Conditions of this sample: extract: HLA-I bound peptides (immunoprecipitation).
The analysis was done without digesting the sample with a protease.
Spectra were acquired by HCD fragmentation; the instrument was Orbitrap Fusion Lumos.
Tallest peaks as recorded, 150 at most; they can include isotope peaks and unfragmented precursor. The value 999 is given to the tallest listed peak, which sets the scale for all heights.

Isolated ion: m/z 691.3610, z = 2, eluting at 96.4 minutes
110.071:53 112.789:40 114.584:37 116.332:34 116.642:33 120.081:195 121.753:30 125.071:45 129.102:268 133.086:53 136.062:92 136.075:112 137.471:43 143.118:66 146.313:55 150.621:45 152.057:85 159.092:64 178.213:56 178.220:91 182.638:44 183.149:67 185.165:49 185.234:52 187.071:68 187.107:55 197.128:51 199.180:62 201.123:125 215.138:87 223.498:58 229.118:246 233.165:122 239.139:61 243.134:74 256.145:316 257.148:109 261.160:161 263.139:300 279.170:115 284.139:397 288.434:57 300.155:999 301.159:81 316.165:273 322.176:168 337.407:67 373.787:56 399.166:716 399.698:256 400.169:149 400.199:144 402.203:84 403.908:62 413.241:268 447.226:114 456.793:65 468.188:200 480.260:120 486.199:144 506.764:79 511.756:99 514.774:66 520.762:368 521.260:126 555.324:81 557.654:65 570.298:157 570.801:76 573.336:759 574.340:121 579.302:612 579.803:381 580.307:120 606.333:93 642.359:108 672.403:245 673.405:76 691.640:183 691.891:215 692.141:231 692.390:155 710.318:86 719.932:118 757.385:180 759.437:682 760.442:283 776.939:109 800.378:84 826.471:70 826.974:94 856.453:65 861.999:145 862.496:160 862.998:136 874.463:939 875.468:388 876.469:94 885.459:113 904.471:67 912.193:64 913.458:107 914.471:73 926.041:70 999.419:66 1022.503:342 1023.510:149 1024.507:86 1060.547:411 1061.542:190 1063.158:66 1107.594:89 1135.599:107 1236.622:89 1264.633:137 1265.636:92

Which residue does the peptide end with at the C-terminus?
Valine (V)

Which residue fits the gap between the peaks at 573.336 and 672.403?
The separation is 99.067, consistent with valine (V) at residue mass 99.068.

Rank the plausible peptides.
[Gln->pyro-Glu]-QLPWDSVGRLEV
Probability: 99%

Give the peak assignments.
159.092 immonium W; 197.128 a2; 229.118 y2-18; 322.176 b3; 399.166 int PWD; 400.169 int PWD 13C; 486.199 int PWDS; 511.756 b9^2; 555.324 y5-18; 570.298 y10-18^2; 570.801 y10-18^2 13C; 573.336 y5; 574.340 y5 13C; 579.302 y10^2; 579.803 y10^2 13C; 580.307 y10^2 13C2; 672.403 y6; 673.405 y6 13C; 710.318 b6; 759.437 y7; 760.442 y7 13C; 856.453 y8-18; 874.463 y8; 875.468 y8 13C; 876.469 y8 13C2; 1022.503 b9; 1023.510 b9 13C; 1024.507 b9 13C2; 1060.547 y9; 1061.542 y9 13C; 1107.594 a10; 1135.599 b10; 1264.633 b11; 1265.636 b11 13C